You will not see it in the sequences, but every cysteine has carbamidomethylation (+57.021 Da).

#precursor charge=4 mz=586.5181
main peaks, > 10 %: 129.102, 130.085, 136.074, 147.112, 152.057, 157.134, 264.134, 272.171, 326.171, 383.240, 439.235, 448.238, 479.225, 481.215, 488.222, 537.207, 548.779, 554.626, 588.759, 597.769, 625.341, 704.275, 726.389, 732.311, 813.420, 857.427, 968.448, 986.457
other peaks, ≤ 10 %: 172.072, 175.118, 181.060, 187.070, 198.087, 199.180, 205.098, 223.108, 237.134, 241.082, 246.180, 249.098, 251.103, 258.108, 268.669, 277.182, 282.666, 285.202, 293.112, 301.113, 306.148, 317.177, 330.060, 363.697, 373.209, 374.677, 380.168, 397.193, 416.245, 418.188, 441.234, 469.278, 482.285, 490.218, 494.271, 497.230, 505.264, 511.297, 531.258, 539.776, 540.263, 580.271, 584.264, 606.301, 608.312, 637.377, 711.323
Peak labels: y1 147.112, y2 246.180, y3 383.240, y4 511.297, y5 625.341, y6 726.389, y6++ 363.697, y7 857.427, y8 986.457, b2 285.202, b6++ 397.193, b8++ 490.218, b11++ 597.769, y1-H2O 129.102, y1-NH3 130.085, y4-NH3 494.271, y5-NH3 608.312, y8-H2O 968.448, b4-H3PO4 482.285, b8-H3PO4++ 441.234, b8-H2O++ 481.215, b10-H3PO4++ 505.264, b11-H3PO4++ 548.779, b11-H2O++ 588.759, internal-NG 172.072, internal-GE 187.070, internal-SY-CO 223.108, internal-HV 237.134, internal-SY 251.103, internal-GEA 258.108, internal-YE 293.112, internal-NGE 301.113, internal-NQH 380.168, Y immonium 136.074
Sequences that fit:
  RKS[Phospho]QVNGEAGSYEMTNQHVK, probability 99%
Modifications: phosphorylation on S3
Calculated monoisotopic mass: 2342.0475 Da
Precursor error: -1.8 ppm
Intensity explained: 49%
Bond coverage: 12 of 19
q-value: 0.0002
Species: Homo sapiens
Precursor neutral mass: 2342.043 Da

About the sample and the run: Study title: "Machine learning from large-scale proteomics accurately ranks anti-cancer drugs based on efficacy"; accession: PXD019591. The sample was obtained from Homo sapiens. The sample: material: cancer cell line. The enzyme used for digestion was trypsin. Note that the instrument was Q Exactive Plus.